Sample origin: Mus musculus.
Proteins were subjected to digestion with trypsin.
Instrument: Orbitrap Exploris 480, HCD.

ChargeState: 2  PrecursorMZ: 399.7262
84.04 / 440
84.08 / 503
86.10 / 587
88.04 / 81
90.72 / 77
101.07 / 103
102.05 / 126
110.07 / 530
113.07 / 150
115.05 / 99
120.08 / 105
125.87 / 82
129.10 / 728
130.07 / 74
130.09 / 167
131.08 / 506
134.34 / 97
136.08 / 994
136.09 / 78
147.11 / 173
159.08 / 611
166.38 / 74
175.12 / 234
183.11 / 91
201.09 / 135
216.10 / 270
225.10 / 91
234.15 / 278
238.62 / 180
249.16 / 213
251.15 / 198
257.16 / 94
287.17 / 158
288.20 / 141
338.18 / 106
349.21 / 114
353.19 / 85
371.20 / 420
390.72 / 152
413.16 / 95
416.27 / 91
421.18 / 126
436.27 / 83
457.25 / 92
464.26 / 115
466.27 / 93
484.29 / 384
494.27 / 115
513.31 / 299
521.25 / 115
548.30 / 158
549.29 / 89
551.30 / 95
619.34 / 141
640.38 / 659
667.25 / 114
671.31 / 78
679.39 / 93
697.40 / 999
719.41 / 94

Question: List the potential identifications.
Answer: TGGVLHSK
Confidence: confident, 99%

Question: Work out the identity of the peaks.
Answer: Imm-K-NH3 = 84.08 | Imm-L/I = 86.10 | Imm-H = 110.07 | GG internal = 115.05 | y1-H2O = 129.10 | y1-NH3 = 130.09 | a2 = 131.08 | y1 = 147.11 | b2 = 159.08 | b3 = 216.10 | HS internal = 225.10 | y2 = 234.15 | LH internal = 251.15 | LHS internal = 338.18 | y7²⁺ = 349.21 | y3-H2O = 353.19 | y3 = 371.20 | parent-H2O²⁺ = 390.72 | y4-H2O = 466.27 | y4 = 484.29 | y6 = 640.38 | y7-H2O = 679.39 | y7 = 697.40

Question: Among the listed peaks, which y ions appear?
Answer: y1, y2, y3, y4, y6 and y7.

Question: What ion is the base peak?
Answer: The peak at m/z 697.40 is assigned to y7, which represents the last 7 residues (GGVLHSK), charge 1+.